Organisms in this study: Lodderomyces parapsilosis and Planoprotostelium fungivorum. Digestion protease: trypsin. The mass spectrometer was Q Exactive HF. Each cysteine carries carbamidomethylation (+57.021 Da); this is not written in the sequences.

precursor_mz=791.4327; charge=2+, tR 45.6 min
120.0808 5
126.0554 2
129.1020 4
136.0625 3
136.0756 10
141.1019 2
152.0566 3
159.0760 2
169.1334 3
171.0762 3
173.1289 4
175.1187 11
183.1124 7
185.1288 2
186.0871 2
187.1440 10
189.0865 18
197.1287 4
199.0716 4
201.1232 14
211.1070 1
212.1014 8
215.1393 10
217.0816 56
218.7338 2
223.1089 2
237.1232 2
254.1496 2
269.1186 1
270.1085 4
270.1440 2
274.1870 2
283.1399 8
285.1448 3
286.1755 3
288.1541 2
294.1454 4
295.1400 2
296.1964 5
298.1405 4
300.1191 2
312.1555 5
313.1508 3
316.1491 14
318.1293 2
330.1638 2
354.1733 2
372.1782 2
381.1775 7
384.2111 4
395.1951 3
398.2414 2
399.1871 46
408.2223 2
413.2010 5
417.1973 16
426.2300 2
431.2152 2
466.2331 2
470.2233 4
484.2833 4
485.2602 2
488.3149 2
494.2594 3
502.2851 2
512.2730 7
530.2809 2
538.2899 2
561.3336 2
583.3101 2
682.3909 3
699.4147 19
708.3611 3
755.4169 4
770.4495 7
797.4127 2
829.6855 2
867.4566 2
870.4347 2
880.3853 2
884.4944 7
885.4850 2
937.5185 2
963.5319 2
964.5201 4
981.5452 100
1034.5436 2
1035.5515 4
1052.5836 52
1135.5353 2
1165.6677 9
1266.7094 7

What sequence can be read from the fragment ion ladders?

With m/z 791.4327 and charge 2+, the precursor has a neutral mass of 1580.851 Da.

y ladder, starting at 19.018 for water plus a proton, read from the C-terminus:
y1 175.1187: +156.1009 = R
y2 274.1870: +99.0683 = V
y4 488.3149: +214.1279 = maybe L/I + T; order not shown
y6 699.4147: +211.0998 = maybe N + P; order not shown
y7 770.4495: +71.0348 = A
y8 884.4944: +114.0449 = N
y9 981.5452: +97.0508 = P
y10 1052.5836: +71.0384 = A
y11 1165.6677: +113.0841 = L/I
y12 1266.7094: +101.0417 = T
Intact peptide (MH+) less the final y ion: 315.15 = a gap that this step does not resolve

From the N-terminus, the b series, with one proton (1.007) as its origin:
b2 217.0816: +216.0743 = maybe D + T, or E + S; order not shown
b3 316.1491: +99.0675 = V
b4 417.1973: +101.0482 = T
b5 530.2809: +113.0836 = L/I

Result: [216.0743]VTLAPNA[211.0998][214.1279]VR, incomplete where a mass is shown. Any L could be I.

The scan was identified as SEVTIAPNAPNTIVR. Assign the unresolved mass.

216.0743 = SE (calculated 216.075)
211.0998 = PN (calculated 211.096)
214.1279 = TI (calculated 214.132)
The whole peptide comes to 1580.852 Da, against 1580.851 measured.

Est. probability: 0.99
Assignments:
173.1289 internal VT-CO
175.1187 y1+
183.1124 internal VT-H2O
185.1288 internal IA
186.0871 internal NA
187.1440 internal TI-CO
189.0865 a2+
197.1287 internal TI-H2O
199.0716 b2-H2O+
201.1232 internal VT
212.1014 internal PN
215.1393 internal TI
217.0816 b2+
274.1870 y2+
283.1399 internal APN
286.1755 internal TIA
288.1541 a3+
295.1400 internal PNT-H2O
298.1405 b3-H2O+
312.1555 internal EVT-H2O
313.1508 internal PNT
316.1491 b3+
330.1638 internal EVT
399.1871 b4-H2O+
417.1973 b4+
488.3149 y4+
502.2851 a5+
512.2730 b5-H2O+
530.2809 b5+
583.3101 b6-H2O+
682.3909 y6-NH3+
699.4147 y6+
770.4495 y7+
884.4944 y8+
963.5319 y9-H2O+
964.5201 y9-NH3+
981.5452 y9+
1035.5515 y10-NH3+
1052.5836 y10+
1165.6677 y11+
1266.7094 y12+